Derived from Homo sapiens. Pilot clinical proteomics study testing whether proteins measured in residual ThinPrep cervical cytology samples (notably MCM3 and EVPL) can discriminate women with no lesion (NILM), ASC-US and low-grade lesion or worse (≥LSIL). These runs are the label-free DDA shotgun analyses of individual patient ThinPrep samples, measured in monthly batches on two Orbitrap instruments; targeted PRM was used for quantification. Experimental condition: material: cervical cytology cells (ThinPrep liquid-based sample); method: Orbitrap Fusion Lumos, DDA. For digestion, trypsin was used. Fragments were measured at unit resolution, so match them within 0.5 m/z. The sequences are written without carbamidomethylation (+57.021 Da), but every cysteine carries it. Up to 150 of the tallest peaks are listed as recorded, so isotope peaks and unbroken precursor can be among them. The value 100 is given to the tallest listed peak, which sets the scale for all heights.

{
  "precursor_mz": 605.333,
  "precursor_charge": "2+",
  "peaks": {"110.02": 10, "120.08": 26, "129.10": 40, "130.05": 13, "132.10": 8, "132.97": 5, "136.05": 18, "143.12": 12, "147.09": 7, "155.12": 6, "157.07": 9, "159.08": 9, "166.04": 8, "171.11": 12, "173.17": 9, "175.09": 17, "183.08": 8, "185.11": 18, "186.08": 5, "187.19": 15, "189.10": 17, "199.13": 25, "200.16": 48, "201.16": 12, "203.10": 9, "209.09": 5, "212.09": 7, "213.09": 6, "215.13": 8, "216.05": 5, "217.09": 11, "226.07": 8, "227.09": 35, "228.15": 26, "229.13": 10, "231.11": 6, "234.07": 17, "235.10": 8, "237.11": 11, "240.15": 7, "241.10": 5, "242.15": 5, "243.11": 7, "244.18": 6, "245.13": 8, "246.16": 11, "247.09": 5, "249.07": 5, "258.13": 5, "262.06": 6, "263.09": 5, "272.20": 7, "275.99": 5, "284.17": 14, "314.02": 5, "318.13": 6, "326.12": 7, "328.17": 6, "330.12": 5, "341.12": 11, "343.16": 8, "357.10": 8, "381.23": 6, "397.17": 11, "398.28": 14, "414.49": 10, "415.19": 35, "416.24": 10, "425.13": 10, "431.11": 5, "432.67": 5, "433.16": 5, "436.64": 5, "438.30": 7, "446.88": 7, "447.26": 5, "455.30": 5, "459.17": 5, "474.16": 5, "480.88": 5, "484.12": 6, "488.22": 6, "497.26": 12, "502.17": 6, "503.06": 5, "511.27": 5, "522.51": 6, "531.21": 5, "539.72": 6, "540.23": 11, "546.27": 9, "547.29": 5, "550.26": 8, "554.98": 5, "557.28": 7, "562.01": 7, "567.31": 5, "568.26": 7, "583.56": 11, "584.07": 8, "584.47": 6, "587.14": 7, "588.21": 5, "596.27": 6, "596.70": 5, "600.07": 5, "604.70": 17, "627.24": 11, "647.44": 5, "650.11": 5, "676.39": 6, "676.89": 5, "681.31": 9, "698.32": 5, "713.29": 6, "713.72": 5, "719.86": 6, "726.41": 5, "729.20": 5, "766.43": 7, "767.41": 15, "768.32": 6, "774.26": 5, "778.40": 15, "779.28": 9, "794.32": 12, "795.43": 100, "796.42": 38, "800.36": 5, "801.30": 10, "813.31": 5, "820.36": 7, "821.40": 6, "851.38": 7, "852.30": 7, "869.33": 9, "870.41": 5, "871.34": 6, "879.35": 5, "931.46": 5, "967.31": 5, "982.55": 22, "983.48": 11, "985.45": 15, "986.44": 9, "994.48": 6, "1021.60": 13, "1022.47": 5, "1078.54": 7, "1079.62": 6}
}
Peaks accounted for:
* 132.10 = y1 +I
* 189.10 = y2 +G
* 318.13 = y3 +E
* 415.19 = y4 +P
* 713.29 = y7 +SPN
* 869.33 = y8 +R
* 982.55 = y9 +L
* 228.15 = b2 +NL
* 341.12 = b3 +L
* 497.26 = b4 +R
* 681.31 = b6 +SP
* 795.43 = b7 +N
* 1021.60 = b9 +PE
* 171.11 = y2-H2O
* 397.17 = y4-H2O
* 567.31 = b5-NH3
* 778.40 = b7-NH3
* 200.16 = a2
* 767.41 = a7
* 416.24 = y4 iso1
* 779.28 = b7-NH3 iso1
* 796.42 = b7 iso1
* 870.41 = y8 iso1
* 983.48 = y9 iso1
* 1022.47 = b9 iso1
Candidates:
  NLLRSPNPEGI - confident, 99%
Modified residues: none
Calculated mass: 1208.6513 Da
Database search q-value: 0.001
Protein: F-box only protein 50 (NCCRP1, Q6ZVX7)
Residues: 104-114
Observed mass: 1208.651 Da
Specificity: one end was not made by the enzyme